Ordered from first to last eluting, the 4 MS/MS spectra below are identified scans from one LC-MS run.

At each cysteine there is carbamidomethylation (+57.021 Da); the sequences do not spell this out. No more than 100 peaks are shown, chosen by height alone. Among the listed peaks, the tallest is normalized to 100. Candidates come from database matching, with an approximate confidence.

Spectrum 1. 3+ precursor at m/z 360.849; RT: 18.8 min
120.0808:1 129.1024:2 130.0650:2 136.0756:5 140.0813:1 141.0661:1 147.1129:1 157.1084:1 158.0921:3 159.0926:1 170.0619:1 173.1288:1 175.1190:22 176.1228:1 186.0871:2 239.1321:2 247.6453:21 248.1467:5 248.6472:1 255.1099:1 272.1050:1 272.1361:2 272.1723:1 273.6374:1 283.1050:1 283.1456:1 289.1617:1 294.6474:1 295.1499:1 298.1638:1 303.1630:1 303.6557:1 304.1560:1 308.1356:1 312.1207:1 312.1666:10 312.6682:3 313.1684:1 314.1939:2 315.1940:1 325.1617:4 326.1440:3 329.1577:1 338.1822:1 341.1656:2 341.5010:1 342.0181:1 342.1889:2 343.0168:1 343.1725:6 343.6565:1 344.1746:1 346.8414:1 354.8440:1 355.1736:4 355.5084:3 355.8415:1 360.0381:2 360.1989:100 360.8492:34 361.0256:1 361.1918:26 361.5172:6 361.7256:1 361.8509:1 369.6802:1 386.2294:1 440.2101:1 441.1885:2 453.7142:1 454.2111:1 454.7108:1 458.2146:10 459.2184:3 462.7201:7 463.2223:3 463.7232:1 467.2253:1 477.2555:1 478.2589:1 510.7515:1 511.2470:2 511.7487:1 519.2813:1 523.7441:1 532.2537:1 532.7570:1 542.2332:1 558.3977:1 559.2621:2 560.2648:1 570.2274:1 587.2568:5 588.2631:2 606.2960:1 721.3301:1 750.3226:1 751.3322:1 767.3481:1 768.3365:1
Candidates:
1. RWDEYRR [95%]
Intensity explained: 46%; Residues the ladder does not order: none
Labelled peaks: 175.1190 y1, 247.6453 y3^2, 312.1666 y4^2, 369.6802 y5^2, 462.7201 y6^2, 458.2146 b3, 587.2568 b4, 750.3226 b5, 453.7142 b6^2, 157.1084 y1-H2O, 158.0921 y1-NH3, 314.1939 y2-NH3, 477.2555 y3-NH3, 239.1321 y3-NH3^2, 606.2960 y4-NH3, 303.1630 y4-H2O^2, 303.6557 y4-NH3^2, 721.3301 y5-NH3, 454.2111 y6-NH3^2, 441.1885 b3-NH3, 570.2274 b4-NH3, 559.2621 a4, 354.8440 p-H2O^3, 355.1736 p-NH3^3, 360.8492 p^3, 136.0756 imm(Y), 159.0926 imm(W), 176.1228 y1 M+1, 248.1467 y3^2 M+1, 248.6472 y3^2 M+2, 304.1560 y4-NH3^2 M+1, 312.6682 y4^2 M+1, 313.1684 y4^2 M+2, 315.1940 y2-NH3 M+1, 355.5084 p-NH3^3 M+1, 355.8415 p-NH3^3 M+2, 454.7108 y6-NH3^2 M+1, 459.2184 b3 M+1, 463.2223 y6^2 M+1, 463.7232 y6^2 M+2, 478.2589 y3-NH3 M+1, 560.2648 a4 M+1, 588.2631 b4 M+1, 751.3322 b5 M+1

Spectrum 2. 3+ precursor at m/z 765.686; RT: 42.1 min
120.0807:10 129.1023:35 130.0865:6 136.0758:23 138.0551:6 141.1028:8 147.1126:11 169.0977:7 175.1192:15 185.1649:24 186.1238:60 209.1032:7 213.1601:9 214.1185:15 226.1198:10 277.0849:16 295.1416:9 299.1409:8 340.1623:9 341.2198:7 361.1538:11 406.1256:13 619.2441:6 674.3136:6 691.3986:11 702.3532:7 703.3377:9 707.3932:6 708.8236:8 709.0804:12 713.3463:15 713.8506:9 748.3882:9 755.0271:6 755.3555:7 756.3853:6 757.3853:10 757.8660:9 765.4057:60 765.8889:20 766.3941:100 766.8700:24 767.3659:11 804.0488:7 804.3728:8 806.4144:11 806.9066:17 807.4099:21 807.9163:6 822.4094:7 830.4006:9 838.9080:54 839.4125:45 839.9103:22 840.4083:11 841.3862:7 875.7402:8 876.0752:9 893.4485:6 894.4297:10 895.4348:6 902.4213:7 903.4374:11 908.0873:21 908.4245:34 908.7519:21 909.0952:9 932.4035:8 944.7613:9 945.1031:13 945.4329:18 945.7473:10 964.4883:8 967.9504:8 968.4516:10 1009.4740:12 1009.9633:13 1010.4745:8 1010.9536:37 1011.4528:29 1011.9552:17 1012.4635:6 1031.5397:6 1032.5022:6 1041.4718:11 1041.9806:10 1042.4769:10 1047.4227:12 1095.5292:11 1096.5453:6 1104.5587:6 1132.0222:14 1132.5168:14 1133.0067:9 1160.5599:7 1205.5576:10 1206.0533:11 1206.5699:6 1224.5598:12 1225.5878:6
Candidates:
1. NVM[+15.9949]EEPQNLEMAADGRVTM[+15.9949]K [85%]
2. NVM[+15.9949]EEPQNLEM[+15.9949]AADGRVTMK [10%]
Same sequence; the site is what is uncertain.
Intensity explained: 34%; Residues the ladder does not order: N1-V2, P6-L9, G15-M19
Labelled peaks, assuming the first: 147.1126 y1, 707.3932 y6, 822.4094 y7, 893.4485 y8, 964.4883 y9, 1095.5292 y10, 1224.5598 y11, 838.9080 y15^2, 903.4374 y16^2, 967.9504 y17^2, 1041.4718 y18^2, 214.1185 b2, 361.1538 b3, 619.2441 b5, 129.1023 y1-H2O, 130.0865 y1-NH3, 806.9066 y15-CH4SO^2, 830.4006 y15-NH3^2, 894.4297 y16-H2O^2, 1009.4740 y18-CH4SO^2, 186.1238 a2, 340.1623 internal-PQN, 406.1256 internal-M[+15.9949]EE, 807.4099 y15-CH4SO^2 M+1, 807.9163 y15-CH4SO^2 M+2, 839.4125 y15^2 M+1, 839.9103 y15^2 M+2, 840.4083 y15^2 M+3, 968.4516 y17^2 M+1, 1041.9806 y18^2 M+1, 1042.4769 y18^2 M+2

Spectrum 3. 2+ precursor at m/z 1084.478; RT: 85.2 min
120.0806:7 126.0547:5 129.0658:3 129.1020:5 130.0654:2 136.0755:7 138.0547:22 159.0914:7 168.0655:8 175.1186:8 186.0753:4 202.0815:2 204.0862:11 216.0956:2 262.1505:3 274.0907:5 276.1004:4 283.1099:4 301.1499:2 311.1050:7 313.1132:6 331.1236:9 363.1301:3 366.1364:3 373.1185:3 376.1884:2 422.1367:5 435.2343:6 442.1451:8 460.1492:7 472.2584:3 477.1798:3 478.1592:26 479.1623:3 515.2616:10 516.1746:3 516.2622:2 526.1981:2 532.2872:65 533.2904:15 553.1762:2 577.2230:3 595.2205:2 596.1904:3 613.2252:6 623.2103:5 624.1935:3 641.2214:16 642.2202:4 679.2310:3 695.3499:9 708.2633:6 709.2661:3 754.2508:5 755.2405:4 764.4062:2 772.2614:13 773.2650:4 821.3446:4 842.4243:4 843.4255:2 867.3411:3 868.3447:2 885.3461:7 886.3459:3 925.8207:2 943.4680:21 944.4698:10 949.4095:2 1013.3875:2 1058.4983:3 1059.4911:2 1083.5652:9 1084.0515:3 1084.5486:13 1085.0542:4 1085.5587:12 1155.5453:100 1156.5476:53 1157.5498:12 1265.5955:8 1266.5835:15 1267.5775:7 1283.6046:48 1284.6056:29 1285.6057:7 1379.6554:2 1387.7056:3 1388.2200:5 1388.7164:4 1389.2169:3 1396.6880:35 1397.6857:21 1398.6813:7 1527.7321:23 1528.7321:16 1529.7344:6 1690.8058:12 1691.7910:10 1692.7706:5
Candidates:
1. DSQM[+15.9949]YMIQPDTFYPPYR [99%]
Intensity explained: 80%; Residues the ladder does not order: D1-Q3, P15-Y16
Labelled peaks: 175.1186 y1, 435.2343 y3, 532.2872 y4, 695.3499 y5, 842.4243 y6, 943.4680 y7, 1058.4983 y8, 1155.5453 y9, 1283.6046 y10, 1396.6880 y11, 1527.7321 y12, 1690.8058 y13, 331.1236 b3, 478.1592 b4, 641.2214 b5, 772.2614 b6, 885.3461 b7, 515.2616 y4-NH3, 1265.5955 y10-H2O, 1266.5835 y10-NH3, 1379.6554 y11-NH3, 313.1132 b3-H2O, 460.1492 b4-H2O, 577.2230 b5-CH4SO, 623.2103 b5-H2O, 624.1935 b5-NH3, 708.2633 b6-CH4SO, 754.2508 b6-H2O, 755.2405 b6-NH3, 821.3446 b7-CH4SO, 867.3411 b7-H2O, 949.4095 b8-CH4SO, 613.2252 a5, 216.0956 internal-SQ, 276.1004 internal-QM[+15.9949], 283.1099 internal-M[+15.9949]Y-CO, 311.1050 internal-M[+15.9949]Y, 363.1301 internal-SQM[+15.9949], 442.1451 internal-M[+15.9949]YM, 526.1981 internal-SQM[+15.9949]Y, 120.0806 imm(F), 136.0755 imm(Y), 479.1623 b4 M+1, 516.2622 y4-NH3 M+1, 533.2904 y4 M+1, 642.2202 b5 M+1, 709.2661 b6-CH4SO M+1, 773.2650 b6 M+1, 843.4255 y6 M+1, 868.3447 b7-H2O M+1, 886.3459 b7 M+1, 944.4698 y7 M+1, 1156.5476 y9 M+1, 1157.5498 y9 M+2, 1267.5775 y10-NH3 M+1, 1284.6056 y10 M+1, 1285.6057 y10 M+2, 1397.6857 y11 M+1, 1398.6813 y11 M+2, 1528.7321 y12 M+1, 1529.7344 y12 M+2

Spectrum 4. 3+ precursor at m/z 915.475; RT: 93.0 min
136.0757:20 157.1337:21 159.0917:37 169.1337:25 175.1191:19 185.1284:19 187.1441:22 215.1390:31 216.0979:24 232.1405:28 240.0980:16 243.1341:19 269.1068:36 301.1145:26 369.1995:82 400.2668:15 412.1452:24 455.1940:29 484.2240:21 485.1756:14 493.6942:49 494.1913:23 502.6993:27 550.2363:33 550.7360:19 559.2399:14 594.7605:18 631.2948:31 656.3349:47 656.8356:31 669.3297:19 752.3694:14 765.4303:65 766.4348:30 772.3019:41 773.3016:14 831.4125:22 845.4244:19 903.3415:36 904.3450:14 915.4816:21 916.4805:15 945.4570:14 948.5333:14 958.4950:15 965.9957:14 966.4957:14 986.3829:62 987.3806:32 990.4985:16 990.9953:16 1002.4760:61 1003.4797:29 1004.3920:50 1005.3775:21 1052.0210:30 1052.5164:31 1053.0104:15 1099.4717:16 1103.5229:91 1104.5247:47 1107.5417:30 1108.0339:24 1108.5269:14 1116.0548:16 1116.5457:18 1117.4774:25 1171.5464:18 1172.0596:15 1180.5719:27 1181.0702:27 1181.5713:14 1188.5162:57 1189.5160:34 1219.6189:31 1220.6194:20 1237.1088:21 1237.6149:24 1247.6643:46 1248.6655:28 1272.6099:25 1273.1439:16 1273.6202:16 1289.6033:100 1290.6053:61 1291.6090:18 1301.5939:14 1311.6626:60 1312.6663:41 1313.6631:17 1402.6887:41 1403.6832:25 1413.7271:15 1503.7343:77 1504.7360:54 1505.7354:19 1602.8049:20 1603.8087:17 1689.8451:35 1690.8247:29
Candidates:
1. KVNFYIPPMEITPSDM[+15.9949]TYLILSR [90%]
Intensity explained: 17%; Residues the ladder does not order: K1-I6, P7-E10, I11-T12, P13-S22
Labelled peaks: 175.1191 y1, 1311.6626 y11, 656.3349 y11^2, 990.4985 y17^2, 765.4303 b6, 1219.6189 b10, 1247.6643 y11-CH4SO, 958.4950 y17-CH4SO^2, 136.0757 imm(Y), 656.8356 y11^2 M+1, 766.4348 b6 M+1, 990.9953 y17^2 M+1, 1220.6194 b10 M+1, 1248.6655 y11-CH4SO M+1, 1312.6663 y11 M+1, 1313.6631 y11 M+2

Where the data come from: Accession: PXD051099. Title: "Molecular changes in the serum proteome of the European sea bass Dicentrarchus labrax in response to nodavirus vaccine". The sample comes from Dicentrarchus labrax. Protease for the digest: trypsin. These spectra were measured on Orbitrap Exploris 480.